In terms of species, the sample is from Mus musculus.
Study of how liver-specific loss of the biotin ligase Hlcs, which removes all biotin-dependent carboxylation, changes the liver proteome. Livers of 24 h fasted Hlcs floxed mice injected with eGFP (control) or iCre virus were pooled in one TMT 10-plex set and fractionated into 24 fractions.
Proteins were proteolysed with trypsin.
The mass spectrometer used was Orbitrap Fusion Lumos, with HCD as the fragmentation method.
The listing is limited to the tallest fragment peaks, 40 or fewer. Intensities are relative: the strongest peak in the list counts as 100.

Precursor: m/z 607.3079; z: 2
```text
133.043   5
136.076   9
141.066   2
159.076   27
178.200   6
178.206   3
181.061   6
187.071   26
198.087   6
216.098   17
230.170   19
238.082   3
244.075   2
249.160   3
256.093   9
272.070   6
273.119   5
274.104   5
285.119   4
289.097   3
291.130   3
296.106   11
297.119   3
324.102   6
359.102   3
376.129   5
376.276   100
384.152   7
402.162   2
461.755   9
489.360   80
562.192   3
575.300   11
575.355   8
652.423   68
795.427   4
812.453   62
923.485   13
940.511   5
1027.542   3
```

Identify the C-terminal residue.
K (lysine).

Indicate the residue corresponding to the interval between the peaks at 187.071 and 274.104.
The residue matching the gap of 87.033 is serine (S), residue mass 87.032.

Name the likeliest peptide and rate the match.
DASQC(+57.02)YIK(+229.16)
Certainty: 0.99

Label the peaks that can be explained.
376.28 y1, 489.36 y2, 652.42 y3, 812.45 y4, 159.08 a2, 187.07 b2, 230.17 tag ion, 216.10 internal SQ, 923.49 y5-17, 296.11 internal C(+57.02)Y-28, 136.08 Imm-Y, 256.09 b3-18, 384.15 b4-18, 324.10 internal C(+57.02)Y, 198.09 internal SQ-18, 376.13 internal SQC(+57.02), 274.10 b3, 133.04 Imm-C(cam), 940.51 y5, 795.43 y4-17, 562.19 b5, 1027.54 y6, 289.10 internal QC(+57.02), 402.16 b4

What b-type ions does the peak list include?
b2, b3, b4 and b5.

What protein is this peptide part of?
Thioredoxin reductase 2, mitochondrial (Txnrd2, Q9JLT4), residues 442 to 449.

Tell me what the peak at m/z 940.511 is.
You are looking at y5 at m/z 940.511, which corresponds to the last 5 residues (QCYIK), charge 1+.

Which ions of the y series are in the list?
y1, y2, y3, y4, y5 and y6.